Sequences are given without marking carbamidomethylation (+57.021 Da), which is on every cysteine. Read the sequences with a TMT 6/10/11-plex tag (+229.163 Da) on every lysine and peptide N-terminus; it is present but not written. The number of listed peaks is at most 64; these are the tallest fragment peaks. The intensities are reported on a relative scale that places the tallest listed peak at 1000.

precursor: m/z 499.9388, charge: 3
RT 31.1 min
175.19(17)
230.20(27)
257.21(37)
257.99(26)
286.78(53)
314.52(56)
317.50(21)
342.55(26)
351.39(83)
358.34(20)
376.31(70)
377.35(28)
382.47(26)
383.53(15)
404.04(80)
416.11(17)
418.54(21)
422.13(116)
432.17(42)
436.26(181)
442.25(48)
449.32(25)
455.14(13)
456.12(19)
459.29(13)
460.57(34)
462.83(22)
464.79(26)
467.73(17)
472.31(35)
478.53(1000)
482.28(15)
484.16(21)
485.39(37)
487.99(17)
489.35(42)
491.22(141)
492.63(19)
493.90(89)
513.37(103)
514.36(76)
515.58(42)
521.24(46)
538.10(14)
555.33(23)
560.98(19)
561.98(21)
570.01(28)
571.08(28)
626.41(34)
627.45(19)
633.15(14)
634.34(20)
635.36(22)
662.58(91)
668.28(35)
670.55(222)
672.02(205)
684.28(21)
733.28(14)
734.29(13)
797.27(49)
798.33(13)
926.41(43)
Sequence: QYFEEIQRR
Probability correct: 99%
Alternatives: none
Modifications: only the fixed ones | Elemental formula: C64[13C]4H105N18[15N]O19 | Calculated mass: 1496.7939 Da | Matched intensity: 16% | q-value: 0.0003 | Protein: Nuclear receptor coactivator 5 (NCOA5, Q9HCD5) | Location: 183-191 | Species: Homo sapiens | Precursor neutral mass: 1496.795 Da | Order taken from the database: Q1-Y2, I6-R8
Explained peaks: 286.78 (y4++), 351.39 (y5++), 442.25 (y3-NH3), 489.35 (y7++), 493.90 (precursor-H2O+++), 521.24 (b2), 662.58 (b8++), 668.28 (b3), 797.27 (b4), 798.33 (b4 iso1), 926.41 (b5)

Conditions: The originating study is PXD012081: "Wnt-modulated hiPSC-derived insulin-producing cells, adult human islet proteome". The sample was taken from Homo sapiens. Protein cleavage by trypsin. The measurements used Orbitrap Fusion as the mass spectrometer and CID for fragmentation. Fragments were measured at unit resolution, so match them within 0.5 m/z.